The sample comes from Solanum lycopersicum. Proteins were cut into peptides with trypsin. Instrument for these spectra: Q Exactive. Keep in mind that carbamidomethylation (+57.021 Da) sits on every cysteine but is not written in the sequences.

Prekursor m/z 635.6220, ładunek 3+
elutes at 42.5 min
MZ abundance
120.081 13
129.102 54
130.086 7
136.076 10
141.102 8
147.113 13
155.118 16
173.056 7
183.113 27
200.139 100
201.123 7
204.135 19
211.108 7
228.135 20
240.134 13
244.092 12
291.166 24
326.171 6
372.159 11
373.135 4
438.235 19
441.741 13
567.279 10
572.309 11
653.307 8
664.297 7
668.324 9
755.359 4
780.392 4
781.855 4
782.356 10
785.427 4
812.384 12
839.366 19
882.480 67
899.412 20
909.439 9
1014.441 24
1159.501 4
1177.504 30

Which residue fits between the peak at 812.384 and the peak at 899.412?
Difference 87.028, in line with serine (S) (residue mass 87.032).

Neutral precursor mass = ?
Neutral mass = 3 × (m/z − 1.00728) = 1903.844 Da.

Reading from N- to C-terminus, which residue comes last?
Lysine (K).

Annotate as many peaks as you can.
Imm-F: 120.08
y1-H2O: 129.10
y1-NH3: 130.09
Imm-Y: 136.08
y1: 147.11
internal DG: 173.06
a2: 200.14
y2: 204.14
b2-NH3: 211.11
b2: 228.14
internal DGA: 244.09
y3: 291.17
internal DGAE: 373.14
y4: 438.24
y5: 567.28
y12++: 653.31
y6: 668.32
y7: 755.36
y15++: 781.86
y8: 812.38
y16++: 839.37
y9: 899.41
y10: 1014.44
y11-H2O: 1159.50
y11: 1177.50

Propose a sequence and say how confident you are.
NLDGAEKYDSGSTEFSGK
Conf.: 99%

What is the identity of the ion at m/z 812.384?
m/z 812.384 is due to y8, that is, the last 8 residues (GSTEFSGK), charge 1+.

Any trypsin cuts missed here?
n = 1; after K7.

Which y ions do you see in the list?
y1, y2, y3, y4, y5, y6, y7, y8, y9, y10, y11, y12, y15 and y16.

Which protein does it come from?
UDP-glucose 4,6-dehydratase (A0A3Q7IBT3), residues 542 to 559.